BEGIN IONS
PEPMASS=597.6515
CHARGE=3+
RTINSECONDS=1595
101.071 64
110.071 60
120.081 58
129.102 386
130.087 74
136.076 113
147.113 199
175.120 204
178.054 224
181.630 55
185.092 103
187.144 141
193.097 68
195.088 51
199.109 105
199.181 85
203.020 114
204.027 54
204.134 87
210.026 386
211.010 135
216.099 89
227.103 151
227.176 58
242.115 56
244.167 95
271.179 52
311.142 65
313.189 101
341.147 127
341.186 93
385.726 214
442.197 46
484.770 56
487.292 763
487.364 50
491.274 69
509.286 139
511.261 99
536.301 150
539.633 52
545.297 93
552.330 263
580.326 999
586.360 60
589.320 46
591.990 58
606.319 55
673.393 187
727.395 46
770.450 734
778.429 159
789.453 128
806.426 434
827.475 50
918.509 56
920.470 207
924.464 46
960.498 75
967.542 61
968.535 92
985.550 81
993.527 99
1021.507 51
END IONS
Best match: (cam)-RPPTAPENTPSVPSGVK
Estimated probability: 65%
Measured neutral mass: 1789.933 Da
Fragment assignments: {"y1-H2O+": 129.102, "y1-NH3+": 130.087, "y1+": 147.113, "PS internal": 185.092, "PT internal": 199.109, "NT internal": 216.099, "PE internal": 227.103, "PSG internal": 242.115, "PEN internal": 341.147, "VPSG internal": 341.186, "y8++": 385.726, "PENT internal": 442.197, "y5+": 487.292, "b4-H2O+": 491.274, "b4+": 509.286, "b9++": 511.261, "a5+": 552.330, "b5+": 580.326, "y6+": 586.360, "precursor-NH3+++": 591.990, "y12++": 606.319, "y7+": 673.393, "y8+": 770.450, "a7+": 778.429, "b7+": 806.426, "b8+": 920.470, "y10-H2O+": 967.542, "y10+": 985.550, "b9+": 1021.507}

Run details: Material from Mus musculus was analysed. Sample details: material: keratinocytes; genotype: Cre-inducible TurboID-MAP3K1 transgenic. Proteolysis was carried out with trypsin. The peptide ions were fragmented by HCD; the mass spectrometer was Orbitrap Eclipse.